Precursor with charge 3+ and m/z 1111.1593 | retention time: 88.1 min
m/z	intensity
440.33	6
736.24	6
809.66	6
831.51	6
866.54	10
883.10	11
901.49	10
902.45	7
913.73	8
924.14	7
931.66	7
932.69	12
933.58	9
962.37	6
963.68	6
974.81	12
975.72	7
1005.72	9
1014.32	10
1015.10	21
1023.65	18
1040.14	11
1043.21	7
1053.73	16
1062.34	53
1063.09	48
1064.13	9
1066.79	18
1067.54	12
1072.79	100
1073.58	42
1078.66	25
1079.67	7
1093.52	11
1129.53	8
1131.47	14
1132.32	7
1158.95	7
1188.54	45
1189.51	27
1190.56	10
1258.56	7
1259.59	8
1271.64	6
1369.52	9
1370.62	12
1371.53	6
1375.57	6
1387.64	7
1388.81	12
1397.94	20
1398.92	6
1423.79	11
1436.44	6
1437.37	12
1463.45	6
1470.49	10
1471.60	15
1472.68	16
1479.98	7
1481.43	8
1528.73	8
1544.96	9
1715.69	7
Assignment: KLES[Phospho]PPPSTNPFLEDETT[Phospho]PEMEELALEK
Certainty: leaning
Competing matches: KLESPPPS[Phospho]TNPFLEDETT[Phospho]PEMEELALEK, doubtful; KLESPPPST[Phospho]NPFLEDETT[Phospho]PEMEELALEK, doubtful
Too few site-determining ions to place the modification firmly.
Neutral mass: 3330.456 Da
Labelled peaks (best match):
* 440.33 = b(4)-H3PO4
* 809.66 = b(14)²⁺
* 831.51 = y(7)
* 931.66 = b(16)²⁺
* 962.37 = y(8)
* 1023.65 = b(18)-H3PO4²⁺
* 1072.79 = b(18)²⁺
* 1078.66 = precursor-H3PO4³⁺
* 1131.47 = b(10)
* 1132.32 = b(10) isotope
* 1188.54 = y(10)
* 1189.51 = y(10) isotope
* 1271.64 = y(11)-H3PO4
* 1369.52 = y(11)
* 1375.57 = b(12)
* 1387.64 = b(24)-H3PO4²⁺
* 1388.81 = y(24)-H2O²⁺
* 1397.94 = y(24)²⁺
* 1470.49 = y(12)
* 1471.60 = b(13)-NH3
* 1479.98 = b(26)-H3PO4²⁺
* 1481.43 = y(25)²⁺
* 1528.73 = b(26)²⁺
* 1715.69 = b(15)-NH3

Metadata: The sample analysed here came from Mus musculus. The sample: material: hippocampus; time: 9 months of age; extract: TiO2-enriched phosphopeptides. The digest was prepared with trypsin. Measured on LTQ Orbitrap Elite (CID). Expect fragment mass errors of up to 0.5 m/z.